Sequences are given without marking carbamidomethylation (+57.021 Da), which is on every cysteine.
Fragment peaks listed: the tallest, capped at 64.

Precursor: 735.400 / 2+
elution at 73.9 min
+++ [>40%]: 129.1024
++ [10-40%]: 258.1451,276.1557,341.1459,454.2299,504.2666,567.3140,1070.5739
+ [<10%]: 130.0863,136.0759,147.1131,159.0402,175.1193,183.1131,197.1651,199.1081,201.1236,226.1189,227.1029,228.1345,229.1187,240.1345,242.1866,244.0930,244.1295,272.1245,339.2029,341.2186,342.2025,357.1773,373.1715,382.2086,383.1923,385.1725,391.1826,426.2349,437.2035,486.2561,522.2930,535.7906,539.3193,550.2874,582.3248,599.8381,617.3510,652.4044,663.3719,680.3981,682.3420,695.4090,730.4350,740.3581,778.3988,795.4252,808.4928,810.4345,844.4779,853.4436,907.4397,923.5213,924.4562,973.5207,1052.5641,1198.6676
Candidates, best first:
  [+43.0058]-DLKPENLLLDEK (99%)
Modifications: carbamylation on the N-terminus | Bonds covered: 11 of 11
Ion assignments: 147.11 (y1); 276.16 (y2); 391.18 (y3); 504.27 (y4); 617.35 (y5); 730.44 (y6); 844.48 (y7); 973.52 (y8); 1070.57 (y9); 535.79 (y9²⁺); 1198.67 (y10); 599.84 (y10²⁺); 159.04 (b1); 272.12 (b2); 740.36 (b6); 853.44 (b7); 129.10 (y1-H2O); 130.09 (y1-NH3); 258.15 (y2-H2O); 373.17 (y3-H2O); 486.26 (y4-H2O); 1052.56 (y9-H2O); 382.21 (b3-H2O); 383.19 (b3-NH3); 244.13 (a2); 341.15 (internal PEN); 341.22 (internal NLL); 342.20 (internal LLD); 357.18 (internal ENL); 454.23 (internal PENL); 567.31 (internal PENLL); 680.40 (internal PENLLL)

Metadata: The sample comes from Homo sapiens. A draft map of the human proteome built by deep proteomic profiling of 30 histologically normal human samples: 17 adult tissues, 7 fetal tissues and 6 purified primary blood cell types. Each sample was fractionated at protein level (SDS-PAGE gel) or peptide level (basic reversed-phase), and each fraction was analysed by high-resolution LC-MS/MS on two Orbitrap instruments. Digestion protease: trypsin. Fragmentation type: HCD.